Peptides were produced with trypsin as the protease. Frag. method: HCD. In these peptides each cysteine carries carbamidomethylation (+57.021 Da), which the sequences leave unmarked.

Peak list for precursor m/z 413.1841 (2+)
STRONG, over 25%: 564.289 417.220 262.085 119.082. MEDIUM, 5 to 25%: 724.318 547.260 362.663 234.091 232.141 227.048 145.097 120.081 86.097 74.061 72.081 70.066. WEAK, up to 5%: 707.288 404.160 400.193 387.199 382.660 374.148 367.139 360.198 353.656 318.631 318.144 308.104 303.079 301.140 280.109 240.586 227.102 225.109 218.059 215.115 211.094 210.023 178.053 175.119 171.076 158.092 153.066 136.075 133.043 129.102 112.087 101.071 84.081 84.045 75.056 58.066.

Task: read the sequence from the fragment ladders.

The precursor has m/z 413.1841 and charge 2+, which gives a neutral mass of 824.354 Da.

For the y series, read from the C-terminus and start from water plus a proton (19.018):
y1 175.119: +156.101 = R
y2 232.141: +57.022 = G
y3 360.198: +128.057 = Q
y4 417.220: +57.022 = G
y5 564.289: +147.069 = F
y6 724.318: +160.029 = C(+57.02)
Spacing between the final y ion and MH+: 101.04 = T

The assignment is TCFGQGR, and calculation gives its mass as 824.360 Da.

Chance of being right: 0.99
Fragment annotation: a1 (74.06), immonium Q-NH3 (84.05), immonium Q (101.07), immonium R-NH3 (112.09), immonium F (120.08), immonium C(cam) (133.04), y1-NH3 (158.09), y1 (175.12), y2-NH3 (215.12), y2 (232.14), a2 (234.09), b2 (262.09), int CF-CO (280.11), int CF (308.10), y3 (360.20), y6^2 (362.66), y4-NH3 (400.19), y4 (417.22), y5-NH3 (547.26), y5 (564.29), y6-NH3 (707.29), y6 (724.32)